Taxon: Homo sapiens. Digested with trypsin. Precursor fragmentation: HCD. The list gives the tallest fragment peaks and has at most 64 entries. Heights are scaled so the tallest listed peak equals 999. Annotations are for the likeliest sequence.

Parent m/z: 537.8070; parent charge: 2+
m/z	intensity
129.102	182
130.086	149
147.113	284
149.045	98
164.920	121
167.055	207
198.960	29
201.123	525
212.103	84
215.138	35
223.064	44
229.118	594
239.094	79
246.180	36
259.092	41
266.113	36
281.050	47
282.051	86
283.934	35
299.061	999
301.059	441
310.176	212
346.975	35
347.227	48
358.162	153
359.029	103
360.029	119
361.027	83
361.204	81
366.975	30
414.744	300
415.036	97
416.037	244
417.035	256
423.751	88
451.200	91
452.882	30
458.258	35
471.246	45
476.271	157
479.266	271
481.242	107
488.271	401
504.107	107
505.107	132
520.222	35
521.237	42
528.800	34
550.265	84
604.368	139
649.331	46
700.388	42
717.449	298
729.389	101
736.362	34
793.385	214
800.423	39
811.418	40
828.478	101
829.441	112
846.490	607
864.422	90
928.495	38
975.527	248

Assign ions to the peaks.
129.102: y1-H2O
130.086: y1-NH3
147.113: y1
201.123: a2
229.118: b2
246.180: y2
259.092: int(EE)
347.227: y3
358.162: b3
414.744: y7-H2O++
423.751: y7++
458.258: y4-H2O
471.246: b4
476.271: y4
479.266: y8-H2O++
488.271: y8++
528.800: p-H2O++
604.368: y5
717.449: y6
811.418: b7-H2O
828.478: y7-H2O
829.441: b7
846.490: y7
928.495: b8
975.527: y8

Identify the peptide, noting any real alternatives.
VEELKETVK
Reliability: confident

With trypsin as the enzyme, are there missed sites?
1 in total, after K5.

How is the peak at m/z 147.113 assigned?
At m/z 147.113 the ion is y1, which denotes the last residue (K), charge 1+.

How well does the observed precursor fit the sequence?
The error is +2.4 ppm, given a calculated m/z of 537.8057.